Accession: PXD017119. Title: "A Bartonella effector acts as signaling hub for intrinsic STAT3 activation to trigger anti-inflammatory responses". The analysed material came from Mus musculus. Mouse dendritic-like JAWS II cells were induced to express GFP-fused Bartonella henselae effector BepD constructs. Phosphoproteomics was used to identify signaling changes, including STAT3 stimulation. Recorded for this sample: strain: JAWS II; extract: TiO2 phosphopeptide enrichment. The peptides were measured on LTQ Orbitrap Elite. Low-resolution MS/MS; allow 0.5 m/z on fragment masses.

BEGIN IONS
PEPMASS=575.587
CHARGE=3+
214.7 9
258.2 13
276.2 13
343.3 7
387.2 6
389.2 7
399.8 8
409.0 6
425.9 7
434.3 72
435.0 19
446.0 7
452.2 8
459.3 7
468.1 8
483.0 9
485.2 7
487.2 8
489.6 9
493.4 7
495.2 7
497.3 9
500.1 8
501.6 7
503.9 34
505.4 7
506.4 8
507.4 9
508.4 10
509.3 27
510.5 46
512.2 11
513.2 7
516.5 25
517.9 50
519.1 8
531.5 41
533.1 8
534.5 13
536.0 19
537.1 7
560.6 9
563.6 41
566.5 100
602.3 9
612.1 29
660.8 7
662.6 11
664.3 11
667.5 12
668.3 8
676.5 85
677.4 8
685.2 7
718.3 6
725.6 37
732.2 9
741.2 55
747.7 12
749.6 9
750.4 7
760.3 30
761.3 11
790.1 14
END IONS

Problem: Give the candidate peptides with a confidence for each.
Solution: RRDEQLS[Phospho]PEEEEK - 0.99

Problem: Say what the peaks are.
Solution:
* 214.7 = b3 2+
* 258.2 = y2-H2O
* 276.2 = y2
* 343.3 = b5 2+
* 387.2 = y3-H2O
* 399.8 = b6 2+
* 434.3 = b7-H3PO4 2+
* 483.0 = b8-H3PO4 2+ or b7 2+
* 531.5 = b8 2+
* 536.0 = y9-H3PO4 2+
* 612.1 = b10-H3PO4 2+
* 660.8 = b10 2+
* 676.5 = b11-H3PO4 2+
* 685.2 = b5
* 725.6 = b11 2+
* 741.2 = b12-H3PO4 2+
* 760.3 = y6
* 761.3 = y6 isotope
* 790.1 = b12 2+

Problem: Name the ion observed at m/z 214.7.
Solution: The ion at m/z 214.7 is b3 2+, corresponding to the first 3 residues (RRD), charge 2+.